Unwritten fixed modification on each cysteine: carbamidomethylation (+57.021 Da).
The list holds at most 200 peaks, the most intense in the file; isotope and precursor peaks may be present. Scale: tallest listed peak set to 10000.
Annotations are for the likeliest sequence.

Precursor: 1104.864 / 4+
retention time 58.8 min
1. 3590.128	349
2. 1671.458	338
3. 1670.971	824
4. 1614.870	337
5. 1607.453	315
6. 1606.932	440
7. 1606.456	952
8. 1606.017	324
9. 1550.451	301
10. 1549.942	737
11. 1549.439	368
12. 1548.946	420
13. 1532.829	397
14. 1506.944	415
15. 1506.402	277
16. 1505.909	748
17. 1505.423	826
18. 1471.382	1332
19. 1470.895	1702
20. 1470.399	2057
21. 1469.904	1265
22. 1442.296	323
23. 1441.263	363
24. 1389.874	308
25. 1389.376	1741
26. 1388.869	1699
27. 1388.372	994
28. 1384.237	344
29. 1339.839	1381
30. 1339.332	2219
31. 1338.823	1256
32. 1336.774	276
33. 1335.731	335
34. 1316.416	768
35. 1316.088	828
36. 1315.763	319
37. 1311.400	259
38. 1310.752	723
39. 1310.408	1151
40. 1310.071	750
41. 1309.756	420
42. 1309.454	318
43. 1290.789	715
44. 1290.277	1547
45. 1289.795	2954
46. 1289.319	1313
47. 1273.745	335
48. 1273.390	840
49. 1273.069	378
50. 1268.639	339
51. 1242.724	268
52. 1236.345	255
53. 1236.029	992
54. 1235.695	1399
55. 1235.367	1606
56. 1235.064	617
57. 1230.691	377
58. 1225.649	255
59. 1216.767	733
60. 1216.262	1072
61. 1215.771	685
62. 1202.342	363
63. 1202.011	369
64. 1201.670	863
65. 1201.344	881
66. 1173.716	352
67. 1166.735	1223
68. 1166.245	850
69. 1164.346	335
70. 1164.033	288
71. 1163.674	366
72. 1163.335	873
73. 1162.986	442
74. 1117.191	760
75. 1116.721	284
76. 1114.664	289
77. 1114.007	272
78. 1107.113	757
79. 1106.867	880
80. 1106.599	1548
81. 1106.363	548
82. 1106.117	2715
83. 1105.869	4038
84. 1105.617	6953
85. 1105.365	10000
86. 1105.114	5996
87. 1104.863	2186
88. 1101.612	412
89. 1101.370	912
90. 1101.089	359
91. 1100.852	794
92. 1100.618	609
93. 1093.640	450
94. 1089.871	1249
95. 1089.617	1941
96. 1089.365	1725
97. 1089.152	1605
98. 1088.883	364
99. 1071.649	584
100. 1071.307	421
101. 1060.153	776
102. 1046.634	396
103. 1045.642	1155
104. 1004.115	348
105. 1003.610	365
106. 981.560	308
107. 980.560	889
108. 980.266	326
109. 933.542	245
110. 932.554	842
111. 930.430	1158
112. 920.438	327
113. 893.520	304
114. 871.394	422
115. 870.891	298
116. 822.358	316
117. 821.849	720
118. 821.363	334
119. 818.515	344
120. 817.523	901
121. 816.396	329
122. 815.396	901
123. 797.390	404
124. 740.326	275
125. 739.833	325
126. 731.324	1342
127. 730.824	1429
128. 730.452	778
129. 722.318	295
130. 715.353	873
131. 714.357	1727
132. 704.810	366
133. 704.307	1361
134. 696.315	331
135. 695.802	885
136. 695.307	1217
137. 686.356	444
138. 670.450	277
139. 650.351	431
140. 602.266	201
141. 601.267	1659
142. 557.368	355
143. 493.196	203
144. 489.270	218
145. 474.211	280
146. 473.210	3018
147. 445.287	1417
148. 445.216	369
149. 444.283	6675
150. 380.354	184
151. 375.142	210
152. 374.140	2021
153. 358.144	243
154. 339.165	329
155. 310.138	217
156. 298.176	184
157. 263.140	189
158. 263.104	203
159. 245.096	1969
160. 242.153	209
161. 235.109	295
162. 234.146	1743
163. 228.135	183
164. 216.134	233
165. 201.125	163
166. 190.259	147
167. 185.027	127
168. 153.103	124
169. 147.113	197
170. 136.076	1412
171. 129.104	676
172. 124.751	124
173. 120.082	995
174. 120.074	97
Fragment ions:
m/z 1105.37: parent++++ 2nd isotope
m/z 1105.62: parent++++ 3rd isotope
m/z 444.28: y4
m/z 1105.11: parent++++ isotope
m/z 473.21: b4
m/z 1339.33: y23++ isotope
m/z 1104.86: parent++++
m/z 1470.40: y25++ isotope
m/z 374.14: b3
m/z 245.10: b2
m/z 234.15: y2
m/z 1389.38: y24++ 2nd isotope
m/z 714.36: b6
m/z 1470.90: y25++ 2nd isotope
m/z 1388.87: y24++ isotope
m/z 601.27: b5
m/z 445.29: y4 isotope
m/z 136.08: imm(Y)
m/z 1339.84: y23++ 2nd isotope
m/z 1289.32: y22++
m/z 1469.90: y25++
m/z 1338.82: y23++
m/z 930.43: b8
m/z 1045.64: y9
m/z 1216.26: y21++ isotope
m/z 120.08: imm(F)
m/z 1388.37: y24++
m/z 815.40: b7
m/z 817.52: y7
m/z 1201.34: y31+++
m/z 1201.67: y31+++ isotope
m/z 1166.25: y20++
m/z 932.55: y8
m/z 1505.42: y26++
m/z 1060.15: y18++
m/z 1549.94: y27++ 2nd isotope
m/z 1216.77: y21++ 2nd isotope
m/z 1215.77: y21++
m/z 129.10: y1-H2O
m/z 1100.62: parent-NH3++++
m/z 686.36: a6
m/z 1162.99: y30+++
m/z 650.35: b6-CH4SO
m/z 1548.95: y27++
m/z 797.39: b7-H2O
m/z 445.22: a4
m/z 1202.01: y31+++ 2nd isotope
m/z 1549.44: y27++ isotope
m/z 1003.61: y17++
m/z 1202.34: y31+++ 3rd isotope
m/z 557.37: y5
m/z 1173.72: y10
m/z 1004.12: y17++ isotope
m/z 1384.24: b24++
m/z 816.40: b7 isotope
m/z 980.27: y25+++
m/z 1389.87: y24++ 3rd isotope
m/z 1550.45: y27++ 3rd isotope
m/z 235.11: int. AY
m/z 474.21: b4 isotope
m/z 670.45: y6
m/z 1336.77: y11
m/z 1114.01: y29+++
m/z 216.13: y2-H2O
m/z 489.27: int. LDFL
m/z 375.14: b3 isotope
m/z 242.15: int. QL
m/z 263.10: int. DF
m/z 493.20: int. TDFE
m/z 602.27: b5 isotope
m/z 147.11: y1
m/z 263.14: int. YV
m/z 298.18: int. PLS
m/z 228.14: int. VQ
m/z 201.13: int. LS
Suggested sequence: PM(ox)EVQLTDFENSAYVVFVVLLTRVILSYKLDFLIPLSK
Confidence: very strong, 99%
PTMs: oxidation on M2
Elemental formula: C209H331N45O57S
Share of listed intensity explained: 56%
Bond coverage: 29 of 37
Protein: Glutamate--cysteine ligase catalytic subunit (GCLC, P48506)
Position in protein: 428-465
Precursor neutral mass: 4415.427 Da
Order not fixed by the main ion series: P1-M2, E10-N11, V19-L20, T22-V24, I25-S27, P35-L36

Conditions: Sample organism: Homo sapiens. Proteolysis: trypsin. Precursors were fragmented using HCD.